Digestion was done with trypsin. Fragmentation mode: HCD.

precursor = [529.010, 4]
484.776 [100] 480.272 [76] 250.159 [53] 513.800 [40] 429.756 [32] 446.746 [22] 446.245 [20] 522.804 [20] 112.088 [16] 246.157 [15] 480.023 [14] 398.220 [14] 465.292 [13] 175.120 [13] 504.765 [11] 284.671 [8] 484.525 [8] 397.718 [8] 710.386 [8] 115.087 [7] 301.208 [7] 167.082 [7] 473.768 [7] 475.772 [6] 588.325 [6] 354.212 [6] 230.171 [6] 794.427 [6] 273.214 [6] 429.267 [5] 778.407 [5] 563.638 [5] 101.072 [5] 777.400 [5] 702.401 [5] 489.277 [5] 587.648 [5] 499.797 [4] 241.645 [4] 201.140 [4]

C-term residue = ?
Arginine, R.

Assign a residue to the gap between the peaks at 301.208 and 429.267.
Spacing 128.059 -> glutamine (Q), residue mass 128.059.

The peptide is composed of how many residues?
16 residues.

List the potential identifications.
#1 (tmt)-AQTTARVS(ph)PPES(ph)PRAR (98%)

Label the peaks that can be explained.
175.120 = y1+ +R; 246.157 = y2+ +A; 250.159 = y4++ +PR; 301.208 = b1+ +(tmt)-A; 429.267 = b2+ +Q; 702.401 = b5+ +TTA; 429.756 = b6++ +R; 241.645 = y4-NH3++; 284.671 = y5-H3PO4++; 794.427 = y7-H3PO4+; 397.718 = y7-H3PO4++; 446.245 = y8-H3PO4++; 513.800 = b8-H3PO4++; 273.214 = a1+; 101.072 = Imm-Q; 112.088 = Imm-R-NH3; 230.171 = tag ion; 446.746 = y8-H3PO4++ 13C

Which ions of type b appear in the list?
b1, b2, b5 and b6.

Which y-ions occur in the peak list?
y1, y2 and y4.